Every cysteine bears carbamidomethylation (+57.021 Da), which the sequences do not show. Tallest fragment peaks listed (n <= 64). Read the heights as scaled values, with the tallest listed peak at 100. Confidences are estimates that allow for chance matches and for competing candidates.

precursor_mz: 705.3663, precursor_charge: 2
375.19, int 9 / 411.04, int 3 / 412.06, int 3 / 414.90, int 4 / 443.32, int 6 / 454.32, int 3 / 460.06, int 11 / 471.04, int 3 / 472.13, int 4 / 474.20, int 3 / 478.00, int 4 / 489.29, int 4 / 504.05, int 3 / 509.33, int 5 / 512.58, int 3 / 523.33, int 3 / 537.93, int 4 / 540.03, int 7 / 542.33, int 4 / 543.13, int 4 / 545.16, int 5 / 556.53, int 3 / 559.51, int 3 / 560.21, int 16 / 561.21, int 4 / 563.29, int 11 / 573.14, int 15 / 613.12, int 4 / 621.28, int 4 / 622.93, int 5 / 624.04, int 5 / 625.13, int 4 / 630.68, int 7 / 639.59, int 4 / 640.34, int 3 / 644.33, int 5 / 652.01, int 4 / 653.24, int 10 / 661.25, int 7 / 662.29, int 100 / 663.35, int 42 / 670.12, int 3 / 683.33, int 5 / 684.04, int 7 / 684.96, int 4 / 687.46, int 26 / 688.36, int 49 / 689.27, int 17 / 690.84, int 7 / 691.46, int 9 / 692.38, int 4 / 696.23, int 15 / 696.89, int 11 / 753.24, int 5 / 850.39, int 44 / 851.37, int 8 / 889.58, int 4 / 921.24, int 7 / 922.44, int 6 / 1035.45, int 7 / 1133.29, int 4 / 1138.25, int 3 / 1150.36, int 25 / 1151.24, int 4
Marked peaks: 850.39 (y(8)), 1150.36 (y(11)), 560.21 (b(5)), 696.23 (prec-18^2+), 375.19 (b(3)), 851.37 (y(8) M+1), 1035.45 (y(10)), 472.13 (b(4)-17), 561.21 (b(5) M+1), 543.13 (b(5)-17), 1151.24 (y(11) M+1), 471.04 (b(4)-18)
Peptide: MQDNAPLMTALAK(+6)
ID confidence: confident
Next best: none
PTMs: a heavy SILAC label on K13
Elemental formula: C53[13C]6H102N16O19S2
Mass error: +2.2 ppm
Cleavages seen: 3 of 12
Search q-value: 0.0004
Protein's organism: Mus musculus
Order not fixed by the main ion series: M1-Q2, N4-A5, P6-K13

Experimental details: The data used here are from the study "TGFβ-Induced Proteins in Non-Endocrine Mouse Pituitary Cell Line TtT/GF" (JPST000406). The sample analysed here came from Mus musculus. Sample details: strain: TtT/GF; material: cultured cells; silac mix: vehicle (light) and TGFβ (heavy); fraction: fraction 7. Peptides were produced with trypsin as the protease. Analysis was carried out on LTQ Orbitrap. Fragment tolerance: 0.5 m/z.